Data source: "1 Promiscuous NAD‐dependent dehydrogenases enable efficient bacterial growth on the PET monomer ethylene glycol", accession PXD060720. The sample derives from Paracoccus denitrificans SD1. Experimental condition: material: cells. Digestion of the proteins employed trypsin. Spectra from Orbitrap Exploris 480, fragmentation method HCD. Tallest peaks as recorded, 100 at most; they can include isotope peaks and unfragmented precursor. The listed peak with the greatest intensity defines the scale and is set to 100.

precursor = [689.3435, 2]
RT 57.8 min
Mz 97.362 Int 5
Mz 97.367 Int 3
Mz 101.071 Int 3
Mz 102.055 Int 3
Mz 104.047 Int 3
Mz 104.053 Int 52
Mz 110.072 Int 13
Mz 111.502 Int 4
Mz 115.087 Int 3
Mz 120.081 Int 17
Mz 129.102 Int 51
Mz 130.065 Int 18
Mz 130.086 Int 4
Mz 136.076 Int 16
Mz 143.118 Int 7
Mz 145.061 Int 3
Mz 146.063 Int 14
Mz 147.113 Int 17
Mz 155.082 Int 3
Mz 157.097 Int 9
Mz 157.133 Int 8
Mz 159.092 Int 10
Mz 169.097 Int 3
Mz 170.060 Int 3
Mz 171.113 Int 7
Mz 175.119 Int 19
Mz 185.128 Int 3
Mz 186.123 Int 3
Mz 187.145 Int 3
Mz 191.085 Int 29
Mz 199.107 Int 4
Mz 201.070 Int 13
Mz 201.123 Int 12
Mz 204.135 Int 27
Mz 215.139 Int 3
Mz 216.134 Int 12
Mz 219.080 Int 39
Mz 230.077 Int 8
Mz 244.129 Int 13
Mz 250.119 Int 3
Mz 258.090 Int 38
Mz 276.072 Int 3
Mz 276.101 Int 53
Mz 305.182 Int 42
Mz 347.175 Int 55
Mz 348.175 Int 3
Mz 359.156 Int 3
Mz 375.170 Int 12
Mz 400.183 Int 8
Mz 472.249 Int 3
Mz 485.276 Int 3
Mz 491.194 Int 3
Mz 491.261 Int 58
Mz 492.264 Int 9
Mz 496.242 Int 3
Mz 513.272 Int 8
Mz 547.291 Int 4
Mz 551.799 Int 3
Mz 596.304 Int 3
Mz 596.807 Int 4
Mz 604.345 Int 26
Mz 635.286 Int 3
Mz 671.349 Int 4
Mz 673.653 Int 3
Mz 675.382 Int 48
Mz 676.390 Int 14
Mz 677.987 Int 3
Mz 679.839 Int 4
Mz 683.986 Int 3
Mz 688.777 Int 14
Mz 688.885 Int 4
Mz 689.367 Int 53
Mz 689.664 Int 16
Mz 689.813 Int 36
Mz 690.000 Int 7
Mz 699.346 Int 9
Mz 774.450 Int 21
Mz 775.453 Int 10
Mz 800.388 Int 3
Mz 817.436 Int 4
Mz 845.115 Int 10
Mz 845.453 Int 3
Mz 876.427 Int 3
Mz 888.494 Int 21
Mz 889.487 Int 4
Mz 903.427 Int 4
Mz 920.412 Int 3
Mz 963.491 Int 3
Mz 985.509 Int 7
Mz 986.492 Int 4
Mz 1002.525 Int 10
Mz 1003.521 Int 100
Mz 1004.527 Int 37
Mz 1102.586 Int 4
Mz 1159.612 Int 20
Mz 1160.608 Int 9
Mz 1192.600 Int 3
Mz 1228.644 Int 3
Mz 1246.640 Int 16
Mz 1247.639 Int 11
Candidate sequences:
  MSGVN(deam)NVALWTGK, 0.98
Formula: C60H96N16O19S; Precursor error: -2.5 ppm; Cleavages seen: 12 of 12; Organism: Paracoccus denitrificans
Fragment assignments: 104.053 imm M, 129.102 y1-H2O+, 130.086 y1-NH3+, 143.118 internal-VA-CO, 145.061 internal-SG, 147.113 y1+, 157.097 internal-GV, 157.133 internal-AL-CO, 159.092 imm W, 171.113 internal-VA, 185.128 internal-AL, 186.123 y2-H2O+, 191.085 a2+, 201.070 b2-H2O+, 204.135 y2+, 219.080 b2+, 230.077 internal-N(deam)N, 244.129 internal-SGV, 258.090 b3-H2O+, 276.101 b3+, 305.182 y3+, 347.175 a4+, 348.175 a4+ 13C, 359.156 internal-SGVN(deam), 375.170 b4+, 400.183 internal-N(deam)NVA, 491.261 y4+, 492.264 y4+ 13C, 551.799 y10++, 604.345 y5+, 675.382 y6+, 676.390 y6+ 13C, 774.450 y7+, 775.453 y7+ 13C, 888.494 y8+, 985.509 y9-H2O+, 986.492 y9-NH3+, 1003.521 y9+, 1004.527 y9+ 13C, 1102.586 y10+, 1159.612 y11+, 1160.608 y11+ 13C, 1246.640 y12+, 1247.639 y12+ 13C